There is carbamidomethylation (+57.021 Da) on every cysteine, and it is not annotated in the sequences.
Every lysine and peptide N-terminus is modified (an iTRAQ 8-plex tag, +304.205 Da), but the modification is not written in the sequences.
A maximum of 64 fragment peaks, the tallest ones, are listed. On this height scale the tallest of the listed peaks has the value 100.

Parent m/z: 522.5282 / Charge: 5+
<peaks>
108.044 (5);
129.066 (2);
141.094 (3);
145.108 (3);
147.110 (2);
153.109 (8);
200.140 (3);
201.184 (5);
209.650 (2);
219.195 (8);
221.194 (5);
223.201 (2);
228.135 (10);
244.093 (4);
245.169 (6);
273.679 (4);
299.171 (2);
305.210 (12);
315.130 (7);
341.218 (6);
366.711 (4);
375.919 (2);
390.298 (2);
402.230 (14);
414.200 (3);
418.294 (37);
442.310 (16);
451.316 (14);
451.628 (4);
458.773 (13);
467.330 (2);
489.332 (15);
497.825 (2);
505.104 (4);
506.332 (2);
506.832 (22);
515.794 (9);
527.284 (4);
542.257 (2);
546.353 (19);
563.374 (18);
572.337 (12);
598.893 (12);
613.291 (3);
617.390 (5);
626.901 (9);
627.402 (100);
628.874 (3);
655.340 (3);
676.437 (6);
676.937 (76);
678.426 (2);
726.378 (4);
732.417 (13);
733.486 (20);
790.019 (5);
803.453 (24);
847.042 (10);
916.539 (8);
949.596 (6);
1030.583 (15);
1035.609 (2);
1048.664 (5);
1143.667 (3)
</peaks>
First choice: LAGADAINLLVGALEKK (0.99)
Mods: only the fixed ones
Monoisotopic mass: 2607.6092 Da
Mass error: -1.7 ppm
Share of listed intensity explained: 75%
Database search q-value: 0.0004
Protein: indole-3-glycerol-phosphate synthase (PHATRDRAFT_48186, B7G698)
Residues: 838-854
Residues whose order the peaks leave open: none
Peaks accounted for:
mz,ion
627.402,y6^2
676.937,y7^2
418.294,b1
803.453,b6
506.832,y3^2
733.486,y8^2
546.353,b3
563.374,y4^2
442.310,y2^2
1030.583,b8
489.332,b2
451.316,y1
732.417,b5
598.893,y5^2
305.210,tag ion
847.042,y10^2
228.135,internal IN
916.539,b7
315.130,internal AGAD
341.218,internal INL
617.390,b4
790.019,y9^2
451.628,y7^3
244.093,internal GAD
200.140,internal IN-CO
414.200,internal DAIN
1143.667,b9
299.171,internal AIN
129.066,internal AG
497.825,y3-H2O^2
375.919,y4^3
390.298,a1

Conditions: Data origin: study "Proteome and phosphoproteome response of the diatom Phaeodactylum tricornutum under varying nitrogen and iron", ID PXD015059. Source species: Phaeodactylum tricornutum. The sample: material: cells. Digestion: trypsin. Spectrometer: LTQ Orbitrap Velos.